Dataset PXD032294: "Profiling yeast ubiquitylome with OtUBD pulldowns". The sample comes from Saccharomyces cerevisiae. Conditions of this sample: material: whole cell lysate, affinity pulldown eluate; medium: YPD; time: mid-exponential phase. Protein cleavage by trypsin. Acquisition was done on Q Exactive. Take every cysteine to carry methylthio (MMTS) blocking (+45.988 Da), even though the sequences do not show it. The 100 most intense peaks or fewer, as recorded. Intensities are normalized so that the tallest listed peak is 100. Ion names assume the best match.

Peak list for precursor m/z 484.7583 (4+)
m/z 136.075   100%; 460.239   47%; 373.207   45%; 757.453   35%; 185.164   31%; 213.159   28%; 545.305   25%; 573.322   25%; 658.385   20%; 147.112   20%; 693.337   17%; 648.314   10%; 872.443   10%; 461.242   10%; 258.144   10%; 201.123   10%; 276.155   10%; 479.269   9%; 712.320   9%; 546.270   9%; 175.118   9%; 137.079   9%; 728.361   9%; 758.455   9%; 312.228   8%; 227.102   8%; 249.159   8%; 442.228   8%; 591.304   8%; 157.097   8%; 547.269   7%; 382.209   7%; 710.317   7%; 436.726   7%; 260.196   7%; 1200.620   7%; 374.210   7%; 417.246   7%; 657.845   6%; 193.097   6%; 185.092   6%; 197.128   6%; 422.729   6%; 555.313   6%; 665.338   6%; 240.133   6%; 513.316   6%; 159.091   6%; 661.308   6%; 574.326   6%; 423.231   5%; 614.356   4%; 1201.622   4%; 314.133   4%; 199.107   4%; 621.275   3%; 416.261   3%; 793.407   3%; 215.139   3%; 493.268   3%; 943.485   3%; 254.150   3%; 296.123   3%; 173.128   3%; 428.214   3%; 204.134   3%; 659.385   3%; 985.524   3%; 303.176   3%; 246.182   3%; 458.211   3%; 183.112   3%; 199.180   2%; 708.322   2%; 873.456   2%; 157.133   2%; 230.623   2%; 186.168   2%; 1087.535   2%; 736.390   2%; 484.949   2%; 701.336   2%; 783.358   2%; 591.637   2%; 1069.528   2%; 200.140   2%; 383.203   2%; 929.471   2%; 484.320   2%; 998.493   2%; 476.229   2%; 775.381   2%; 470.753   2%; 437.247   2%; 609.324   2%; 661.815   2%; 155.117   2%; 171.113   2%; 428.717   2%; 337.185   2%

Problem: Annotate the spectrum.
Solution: Imm-Y at 136.075, Imm-Y isotope at 137.079, y1 at 147.112, internal SP-CO at 157.097, internal LS-CO at 173.128, internal LS-H2O at 183.112, internal SP at 185.092, internal PE-CO at 199.107, internal LS at 201.123, internal PE at 227.102, y4++ at 230.623, y2-H2O at 258.144, y2 at 276.155, internal SPE-H2O at 296.123, internal SPE at 314.133, y3 at 373.207, y3 isotope at 374.210, b8-NH3++ at 428.214, b8-NH3++ isotope at 428.717, b8++ at 436.726, y4-H2O at 442.228, y4 at 460.239, y4 isotope at 461.242, b9++ at 493.268, y5-H2O at 555.313, y5 at 573.322, y5 isotope at 574.326, y6 at 736.390, y7 at 793.407, b8 at 872.443, b9 at 985.524, b12 at 1200.620, b12 isotope at 1201.622

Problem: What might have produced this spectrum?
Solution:
  KGSKEDNLIASGYLSPEK, 99%

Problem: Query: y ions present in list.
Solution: y1, y2, y3, y4, y5, y6 and y7.